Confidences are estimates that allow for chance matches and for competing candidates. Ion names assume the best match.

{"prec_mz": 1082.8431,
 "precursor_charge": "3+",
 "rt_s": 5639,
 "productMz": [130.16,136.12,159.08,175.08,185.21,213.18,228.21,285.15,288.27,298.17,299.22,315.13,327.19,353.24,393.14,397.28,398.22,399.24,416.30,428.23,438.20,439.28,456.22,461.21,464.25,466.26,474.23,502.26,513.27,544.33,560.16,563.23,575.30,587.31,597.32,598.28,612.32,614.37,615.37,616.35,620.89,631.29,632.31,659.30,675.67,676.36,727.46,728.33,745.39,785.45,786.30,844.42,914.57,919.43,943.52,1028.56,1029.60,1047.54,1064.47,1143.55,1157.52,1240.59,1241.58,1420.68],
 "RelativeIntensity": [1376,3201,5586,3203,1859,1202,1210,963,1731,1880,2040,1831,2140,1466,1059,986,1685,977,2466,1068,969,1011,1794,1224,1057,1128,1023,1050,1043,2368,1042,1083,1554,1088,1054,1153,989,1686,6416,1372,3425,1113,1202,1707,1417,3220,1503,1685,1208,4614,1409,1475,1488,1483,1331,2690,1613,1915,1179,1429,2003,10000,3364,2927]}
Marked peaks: 136.12 immonium Y, 159.08 immonium W, 175.08 y1, 185.21 b2, 288.27 y2, 398.22 y3-H2O, 416.30 y3, 544.33 y4, 597.32 y5-H2O, 615.37 y5, 616.35 y5 iso1, 620.89 y11++, 659.30 b6-NH3, 676.36 b6, 728.33 y6, 745.39 b7-H2O, 785.45 y7, 786.30 y7 iso1, 914.57 y8, 1028.56 y9, 1029.60 y9 iso1, 1047.54 b9-NH3, 1064.47 b9, 1143.55 y10, 1240.59 y11, 1241.58 y11 iso1, 1420.68 b12
Candidate: LAYDNVSDWLENNGTWQPDNEGIAQQIR (confidence 0.99)
Modifications: none | Formula: C141H208N40O49 | Precursor mass error: +1.9 ppm | Backbone bonds with an ion: 15 of 27 | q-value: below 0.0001

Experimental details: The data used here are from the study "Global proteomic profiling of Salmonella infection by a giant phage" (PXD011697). Sample species: Salmonella phage SPN3US. Sample details: material: cells; medium: M9CA medium with glucose. The sample was digested using trypsin. Mass spectrometer: Orbitrap Fusion Lumos. MS2 resolution: low (0.5 m/z tolerance).